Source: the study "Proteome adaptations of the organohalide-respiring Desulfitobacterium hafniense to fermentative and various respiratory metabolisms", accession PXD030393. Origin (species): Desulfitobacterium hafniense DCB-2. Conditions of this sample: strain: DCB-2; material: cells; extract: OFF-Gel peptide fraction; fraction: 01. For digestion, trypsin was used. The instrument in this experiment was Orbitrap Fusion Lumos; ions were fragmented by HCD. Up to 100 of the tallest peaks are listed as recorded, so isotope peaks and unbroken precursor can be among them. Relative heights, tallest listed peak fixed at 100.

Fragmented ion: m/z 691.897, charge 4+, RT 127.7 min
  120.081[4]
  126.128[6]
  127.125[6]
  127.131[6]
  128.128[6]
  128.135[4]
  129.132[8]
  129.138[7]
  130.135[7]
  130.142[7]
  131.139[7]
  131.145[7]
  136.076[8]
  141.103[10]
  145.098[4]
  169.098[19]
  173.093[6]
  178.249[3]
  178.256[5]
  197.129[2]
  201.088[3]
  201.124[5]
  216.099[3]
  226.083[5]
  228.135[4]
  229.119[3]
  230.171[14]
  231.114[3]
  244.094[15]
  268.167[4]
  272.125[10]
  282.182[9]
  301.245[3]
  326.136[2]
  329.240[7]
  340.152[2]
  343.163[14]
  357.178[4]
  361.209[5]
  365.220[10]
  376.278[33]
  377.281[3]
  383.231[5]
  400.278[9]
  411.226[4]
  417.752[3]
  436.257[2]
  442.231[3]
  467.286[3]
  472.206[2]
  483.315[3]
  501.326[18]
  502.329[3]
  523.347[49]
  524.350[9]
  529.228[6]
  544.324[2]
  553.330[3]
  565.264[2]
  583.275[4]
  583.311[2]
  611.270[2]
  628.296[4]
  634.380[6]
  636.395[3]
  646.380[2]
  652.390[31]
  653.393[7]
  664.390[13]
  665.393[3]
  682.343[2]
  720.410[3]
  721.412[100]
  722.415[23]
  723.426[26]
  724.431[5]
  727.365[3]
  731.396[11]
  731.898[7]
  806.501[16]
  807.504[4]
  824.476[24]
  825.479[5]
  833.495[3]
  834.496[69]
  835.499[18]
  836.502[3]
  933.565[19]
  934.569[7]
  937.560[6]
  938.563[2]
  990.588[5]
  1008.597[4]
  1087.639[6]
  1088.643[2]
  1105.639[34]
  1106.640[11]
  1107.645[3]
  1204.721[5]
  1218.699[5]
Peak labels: 120.081 = imm F, 126.128 = reporter ion, 127.125 = reporter ion, 127.131 = reporter ion, 128.128 = reporter ion, 128.135 = reporter ion, 129.132 = reporter ion, 129.138 = reporter ion, 130.135 = reporter ion, 130.142 = reporter ion, 131.139 = reporter ion, 131.145 = reporter ion, 136.076 = imm Y, 141.103 = int(PA-CO), 145.098 = int(AT-CO), 169.098 = int(PA), 173.093 = int(AT), 197.129 = int(VP), 201.088 = int(AE), 201.124 = int(DL-CO), 216.099 = int(NE-CO), 226.083 = int(NE-H2O), 228.135 = int(LN), 229.119 = int(DL), 230.171 = tag ion, 244.094 = int(NE), 268.167 = int(VPA), 272.125 = int(VGD), 282.182 = int(PAL), 301.245 = a1, 329.240 = b1, 343.163 = int(DLN), 357.178 = int(LNE), 376.278 = y1, 377.281 = y1+i, 383.231 = int(PALT), 400.278 = b2, 442.231 = int(NEVV), 472.206 = int(DLNE), 483.315 = b3-H2O, 501.326 = b3, 502.329 = b3+i, 523.347 = y2, 524.350 = y2+i, 544.324 = y8-H2O^2, 553.330 = y8^2, 583.311 = int(PALTAE), 634.380 = y3-H2O, 636.395 = a4, 646.380 = b4-H2O, 652.390 = y3, 653.393 = y3+i, 664.390 = b4, 665.393 = b4+i, 721.412 = b5, 722.415 = b5+i, 723.426 = y4, 724.431 = y4+i, 806.501 = a6, 807.504 = a6+i, 824.476 = y5, 825.479 = y5+i, 834.496 = b6, 835.499 = b6+i, 836.502 = b6+2i, 933.565 = b7, 934.569 = b7+i, 937.560 = y6, 938.563 = y6+i, 990.588 = b8, 1008.597 = y7, 1087.639 = y8-H2O, 1088.643 = y8-H2O+i, 1204.721 = y9, 1218.699 = b10
Leading candidate: (tmt)-VATYGIVGDLNEVVPALTAEFK(tmt)
Est. probability: 99%
Chemical formula: C122[13C]8H208N26[15N]2O37
Theoretical neutral mass: 2763.5464 Da
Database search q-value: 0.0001
Protein's organism: Desulfitobacterium hafniense
Neutral mass: 2763.559 Da